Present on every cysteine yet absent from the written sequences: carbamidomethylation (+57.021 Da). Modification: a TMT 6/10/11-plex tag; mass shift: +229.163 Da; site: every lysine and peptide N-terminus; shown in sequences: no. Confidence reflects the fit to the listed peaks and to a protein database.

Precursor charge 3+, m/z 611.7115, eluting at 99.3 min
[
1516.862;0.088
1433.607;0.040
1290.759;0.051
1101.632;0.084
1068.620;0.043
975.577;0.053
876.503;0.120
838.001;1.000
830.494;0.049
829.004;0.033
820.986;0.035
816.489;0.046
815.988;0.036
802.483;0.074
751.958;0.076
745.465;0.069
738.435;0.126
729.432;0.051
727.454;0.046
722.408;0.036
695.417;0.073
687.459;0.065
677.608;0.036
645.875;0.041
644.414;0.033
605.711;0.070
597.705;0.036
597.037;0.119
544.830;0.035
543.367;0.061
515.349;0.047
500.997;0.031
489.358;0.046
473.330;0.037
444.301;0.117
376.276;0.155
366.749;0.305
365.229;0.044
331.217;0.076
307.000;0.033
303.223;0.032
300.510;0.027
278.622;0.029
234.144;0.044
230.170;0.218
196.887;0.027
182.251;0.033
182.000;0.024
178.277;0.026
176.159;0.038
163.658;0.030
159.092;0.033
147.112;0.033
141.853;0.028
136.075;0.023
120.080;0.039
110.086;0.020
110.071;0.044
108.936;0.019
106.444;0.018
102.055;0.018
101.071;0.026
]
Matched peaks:
366.749 y4^2+
230.170 cleaved tag
376.276 y1
444.301 b2
1101.632 b8
751.958 y11^2+
331.217 b1
695.417 y10^2+
605.711 parent-H2O^3+
745.465 b5
543.367 b3
975.577 y6
729.432 b11^2+
1290.759 y9
830.494 y5-NH3
515.349 y2-NH3
727.454 b5-H2O
645.875 y9^2+
544.830 y7^2+
644.414 b4
303.223 a1
101.071 immonium Q
Interpretation: TIVTTLQDSIRK - 99%
Modifications: only the fixed ones | Mass error: -0.6 ppm | Matched intensity: 40% | Cleavages seen: 8 of 11 | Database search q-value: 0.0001 | Species: Felis catus | Observed mass: 1832.113 Da | Residues the ladder does not order: Q7-D8, S9-R11

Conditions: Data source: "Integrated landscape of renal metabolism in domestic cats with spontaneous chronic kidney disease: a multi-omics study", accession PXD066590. The sample was obtained from Felis catus. Recorded for this sample: material: kidney medulla. Peptides were generated by digestion with trypsin. These spectra were measured on Orbitrap Fusion Lumos.